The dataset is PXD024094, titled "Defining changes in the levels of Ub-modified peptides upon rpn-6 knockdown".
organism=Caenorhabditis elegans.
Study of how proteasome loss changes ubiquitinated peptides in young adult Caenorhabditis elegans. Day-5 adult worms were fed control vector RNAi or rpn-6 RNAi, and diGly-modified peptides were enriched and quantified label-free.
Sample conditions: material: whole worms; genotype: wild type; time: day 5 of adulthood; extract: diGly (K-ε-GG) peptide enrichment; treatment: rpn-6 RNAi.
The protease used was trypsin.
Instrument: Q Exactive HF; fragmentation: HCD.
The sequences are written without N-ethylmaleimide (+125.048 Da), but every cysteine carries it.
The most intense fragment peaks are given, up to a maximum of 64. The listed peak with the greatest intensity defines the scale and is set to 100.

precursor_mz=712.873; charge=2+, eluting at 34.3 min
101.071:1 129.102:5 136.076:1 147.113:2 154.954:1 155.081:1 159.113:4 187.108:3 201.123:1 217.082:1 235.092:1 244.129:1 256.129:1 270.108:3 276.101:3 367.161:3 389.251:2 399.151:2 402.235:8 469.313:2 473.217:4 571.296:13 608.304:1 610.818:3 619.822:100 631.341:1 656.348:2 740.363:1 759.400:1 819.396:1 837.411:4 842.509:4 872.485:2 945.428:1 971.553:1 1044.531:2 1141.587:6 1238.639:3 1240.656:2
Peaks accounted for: 101.071: immonium Q | 129.102: y1-H2O | 147.113: y1 | 155.081: int PG | 159.113: a2 | 187.108: b2 | 256.129: int PGT | 270.108: int PGD | 367.161: int PPGD | 402.235: y4 | 571.296: y11²⁺ | 608.304: int PPGDIQ | 610.818: y12-H2O²⁺ | 619.822: y12²⁺ | 631.341: y6 | 759.400: y7 | 872.485: y8 | 1044.531: y10 | 1141.587: y11 | 1238.639: y12
Top hit: SVPPGDIQTQPGTK
Reliability: near certain, 99%
Molecular formula: C61H101N17O22 | Calculated monoisotopic mass: 1423.7307 Da | Neutral mass: 1423.731 Da | Specificity: one end was not made by the enzyme | Residues the ladder does not order: S1-V2, G5-D6, T9-Q10, P11-T13